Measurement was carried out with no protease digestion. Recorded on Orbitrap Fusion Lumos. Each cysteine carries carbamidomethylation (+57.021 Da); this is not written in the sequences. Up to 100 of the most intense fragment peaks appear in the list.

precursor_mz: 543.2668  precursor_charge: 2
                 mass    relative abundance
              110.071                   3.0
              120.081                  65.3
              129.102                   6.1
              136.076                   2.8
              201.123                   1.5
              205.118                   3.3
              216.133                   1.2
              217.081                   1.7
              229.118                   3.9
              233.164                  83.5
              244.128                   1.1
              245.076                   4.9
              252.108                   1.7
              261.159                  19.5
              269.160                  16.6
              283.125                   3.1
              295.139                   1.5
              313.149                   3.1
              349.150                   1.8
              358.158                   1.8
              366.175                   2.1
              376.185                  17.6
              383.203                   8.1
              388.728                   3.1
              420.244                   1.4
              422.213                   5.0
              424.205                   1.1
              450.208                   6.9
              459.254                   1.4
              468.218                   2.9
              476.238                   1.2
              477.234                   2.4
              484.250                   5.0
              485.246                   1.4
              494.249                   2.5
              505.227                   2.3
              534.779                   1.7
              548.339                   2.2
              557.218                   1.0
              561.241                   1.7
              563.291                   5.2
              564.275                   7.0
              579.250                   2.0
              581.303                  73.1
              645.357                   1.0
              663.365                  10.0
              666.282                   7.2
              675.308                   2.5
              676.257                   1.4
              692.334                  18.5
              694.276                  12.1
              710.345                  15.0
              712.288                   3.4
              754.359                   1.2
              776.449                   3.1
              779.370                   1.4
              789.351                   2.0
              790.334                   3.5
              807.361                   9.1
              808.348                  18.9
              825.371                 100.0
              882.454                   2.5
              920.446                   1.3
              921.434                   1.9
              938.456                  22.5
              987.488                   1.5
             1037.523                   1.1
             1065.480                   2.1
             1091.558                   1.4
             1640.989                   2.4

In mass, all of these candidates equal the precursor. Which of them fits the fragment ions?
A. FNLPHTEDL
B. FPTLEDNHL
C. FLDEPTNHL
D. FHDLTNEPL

C

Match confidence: confident, 99%
Assignments:
110.071 imm. H
120.081 imm. F
201.123 internal LD-CO
217.081 internal DE-CO
229.118 internal LD
233.164 a_2
245.076 internal DE
252.108 internal NH
261.159 b_2
269.160 y_2
295.139 internal PTN-H2O
313.149 internal PTN
358.158 internal LDE
366.175 y_3-NH3
376.185 b_3
383.203 y_3
450.208 internal PTNH
477.234 a_4
484.250 y_4
505.227 b_4
563.291 y_5-H2O
564.275 y_5-NH3
581.303 y_5
692.334 y_6-H2O
710.345 y_6
807.361 y_7-H2O
808.348 y_7-NH3
825.371 y_7
920.446 y_8-H2O
921.434 y_8-NH3
938.456 y_8